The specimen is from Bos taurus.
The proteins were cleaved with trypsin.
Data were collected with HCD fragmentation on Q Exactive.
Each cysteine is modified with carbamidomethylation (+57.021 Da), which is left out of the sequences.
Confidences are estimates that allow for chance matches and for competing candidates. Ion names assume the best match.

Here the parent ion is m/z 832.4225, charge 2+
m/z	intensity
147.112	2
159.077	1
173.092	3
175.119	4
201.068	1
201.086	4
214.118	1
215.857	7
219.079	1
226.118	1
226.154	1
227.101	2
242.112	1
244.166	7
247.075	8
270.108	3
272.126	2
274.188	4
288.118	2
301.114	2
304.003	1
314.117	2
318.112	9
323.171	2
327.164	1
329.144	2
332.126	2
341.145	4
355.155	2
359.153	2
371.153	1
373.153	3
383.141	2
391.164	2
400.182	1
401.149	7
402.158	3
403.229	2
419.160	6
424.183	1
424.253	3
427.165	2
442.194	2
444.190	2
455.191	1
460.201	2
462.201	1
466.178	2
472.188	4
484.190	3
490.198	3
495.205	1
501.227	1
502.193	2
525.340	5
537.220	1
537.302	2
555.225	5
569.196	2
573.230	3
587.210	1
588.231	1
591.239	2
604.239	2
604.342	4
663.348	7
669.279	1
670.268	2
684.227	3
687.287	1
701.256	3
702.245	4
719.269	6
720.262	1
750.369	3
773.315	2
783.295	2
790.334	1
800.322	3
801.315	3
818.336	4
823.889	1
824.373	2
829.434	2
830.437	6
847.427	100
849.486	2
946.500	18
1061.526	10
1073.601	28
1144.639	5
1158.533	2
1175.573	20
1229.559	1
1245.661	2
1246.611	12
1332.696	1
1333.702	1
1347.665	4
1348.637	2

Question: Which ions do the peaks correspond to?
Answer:
147.112	y1
173.092	a2
201.086	b2
226.154	y2-H2O
244.166	y2
314.117	b3-H2O
332.126	b3
391.164	a4
401.149	b4-H2O
419.160	b4
424.253	y8++
502.193	b5-H2O
525.340	y5
537.302	y10++
573.230	b6-H2O
591.239	b6
1073.601	y10
1144.639	y11
1245.661	y12
1332.696	y13
1333.702	y13 13C

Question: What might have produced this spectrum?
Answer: EAMSTAPEPPQPALPK
ID confidence: confident

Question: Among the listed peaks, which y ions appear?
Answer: y1, y2, y5, y8, y10, y11, y12 and y13.

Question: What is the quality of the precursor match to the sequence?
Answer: Since the calculated m/z is 832.4216, the error works out to +1.0 ppm.